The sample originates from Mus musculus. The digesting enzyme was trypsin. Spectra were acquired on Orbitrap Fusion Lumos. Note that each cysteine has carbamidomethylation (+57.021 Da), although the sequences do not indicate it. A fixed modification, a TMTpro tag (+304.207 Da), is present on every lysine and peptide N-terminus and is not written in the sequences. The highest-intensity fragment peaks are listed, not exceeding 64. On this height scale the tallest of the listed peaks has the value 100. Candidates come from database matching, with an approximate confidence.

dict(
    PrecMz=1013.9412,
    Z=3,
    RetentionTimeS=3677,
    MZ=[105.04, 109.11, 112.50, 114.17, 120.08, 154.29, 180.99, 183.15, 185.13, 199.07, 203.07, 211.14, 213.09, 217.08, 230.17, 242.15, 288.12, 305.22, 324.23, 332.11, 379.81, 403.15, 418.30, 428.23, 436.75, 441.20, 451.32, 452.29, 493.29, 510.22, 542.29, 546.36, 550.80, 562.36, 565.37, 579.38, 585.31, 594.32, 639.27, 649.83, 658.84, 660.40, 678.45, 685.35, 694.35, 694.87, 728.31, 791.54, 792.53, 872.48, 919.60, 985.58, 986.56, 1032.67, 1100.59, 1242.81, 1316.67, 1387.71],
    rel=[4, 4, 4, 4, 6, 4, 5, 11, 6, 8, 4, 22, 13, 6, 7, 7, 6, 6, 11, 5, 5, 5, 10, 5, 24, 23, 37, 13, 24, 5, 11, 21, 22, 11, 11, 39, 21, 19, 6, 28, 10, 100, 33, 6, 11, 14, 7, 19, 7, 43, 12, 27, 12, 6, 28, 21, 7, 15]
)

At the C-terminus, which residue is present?
Lysine, written K.

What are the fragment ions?
451.32 = y1 +K | 579.38 = y2 +Q | 678.45 = y3 +V | 791.54 = y4 +L | 919.60 = y5 +Q | 1032.67 = y6 +L | 1242.81 = y8 +PL | 418.30 = b1 +L | 546.36 = b2 +Q | 660.40 = b3 +N | 872.48 = b5 +PD | 985.58 = b6 +L | 1100.59 = b7 +D | 1316.67 = b9 +SE | 1387.71 = b10 +A | 562.36 = y2-NH3 | 183.15 = int LP-CO | 185.13 = int AL | 199.07 = int SE-H2O | 203.07 = int DS | 211.14 = int LP | 213.09 = int PD | 217.08 = int SE | 242.15 = int LQ | 288.12 = int SEA | 324.23 = int LPL | 332.11 = int DSE | 403.15 = int DSEA | 441.20 = int PDLD | 565.37 = int PLLQL | 305.22 = intact tag

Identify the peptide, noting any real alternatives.
#1 LQNPDLDSEALLALPLLQLVQK	99%

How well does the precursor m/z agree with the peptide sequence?
The computed m/z is 1013.9365; the error is therefore +4.6 ppm.